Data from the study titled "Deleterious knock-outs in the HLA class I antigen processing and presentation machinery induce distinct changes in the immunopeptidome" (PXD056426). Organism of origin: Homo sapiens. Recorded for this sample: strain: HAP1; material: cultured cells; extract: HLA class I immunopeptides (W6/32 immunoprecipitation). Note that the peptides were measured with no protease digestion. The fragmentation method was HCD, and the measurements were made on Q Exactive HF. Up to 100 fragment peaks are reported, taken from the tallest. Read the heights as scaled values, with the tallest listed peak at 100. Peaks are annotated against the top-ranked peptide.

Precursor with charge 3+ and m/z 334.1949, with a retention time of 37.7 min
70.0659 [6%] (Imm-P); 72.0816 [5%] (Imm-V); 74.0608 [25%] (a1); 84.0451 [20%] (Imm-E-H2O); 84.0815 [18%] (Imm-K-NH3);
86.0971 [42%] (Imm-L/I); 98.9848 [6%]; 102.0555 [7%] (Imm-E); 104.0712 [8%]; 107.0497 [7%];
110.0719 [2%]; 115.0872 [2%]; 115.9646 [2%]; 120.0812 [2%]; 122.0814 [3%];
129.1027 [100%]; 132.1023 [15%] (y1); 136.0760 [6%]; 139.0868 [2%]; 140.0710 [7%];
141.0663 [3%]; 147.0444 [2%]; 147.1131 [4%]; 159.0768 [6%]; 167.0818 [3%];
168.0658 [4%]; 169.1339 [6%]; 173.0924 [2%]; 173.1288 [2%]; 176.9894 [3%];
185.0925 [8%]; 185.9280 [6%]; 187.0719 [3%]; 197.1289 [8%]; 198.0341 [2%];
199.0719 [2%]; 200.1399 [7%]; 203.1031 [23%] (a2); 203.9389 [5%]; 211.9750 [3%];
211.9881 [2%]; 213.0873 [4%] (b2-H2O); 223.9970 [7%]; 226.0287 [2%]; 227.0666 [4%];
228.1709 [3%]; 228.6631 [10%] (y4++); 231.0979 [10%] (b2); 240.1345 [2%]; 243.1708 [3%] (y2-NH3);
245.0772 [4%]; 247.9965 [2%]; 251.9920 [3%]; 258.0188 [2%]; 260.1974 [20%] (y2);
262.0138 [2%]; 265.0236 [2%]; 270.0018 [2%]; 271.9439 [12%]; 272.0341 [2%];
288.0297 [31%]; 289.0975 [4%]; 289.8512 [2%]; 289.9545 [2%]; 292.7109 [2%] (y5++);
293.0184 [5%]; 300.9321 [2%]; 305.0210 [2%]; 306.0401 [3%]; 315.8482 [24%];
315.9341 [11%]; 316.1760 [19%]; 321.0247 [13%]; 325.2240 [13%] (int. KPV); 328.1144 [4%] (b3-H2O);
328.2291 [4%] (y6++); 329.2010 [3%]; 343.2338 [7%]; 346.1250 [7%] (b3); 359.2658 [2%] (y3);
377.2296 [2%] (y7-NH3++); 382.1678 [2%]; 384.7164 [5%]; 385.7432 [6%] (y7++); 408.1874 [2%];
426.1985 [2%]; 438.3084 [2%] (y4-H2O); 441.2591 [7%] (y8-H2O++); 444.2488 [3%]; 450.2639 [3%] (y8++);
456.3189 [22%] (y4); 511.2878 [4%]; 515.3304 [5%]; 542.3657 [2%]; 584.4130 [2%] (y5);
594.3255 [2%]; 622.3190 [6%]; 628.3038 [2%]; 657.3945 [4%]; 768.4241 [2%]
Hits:
1. TEDAKPVKI [0.99]
Mods: none
Formula: C44H77N11O15
Cleavages seen: 8 of 8
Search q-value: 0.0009
Residues the ladder does not order: none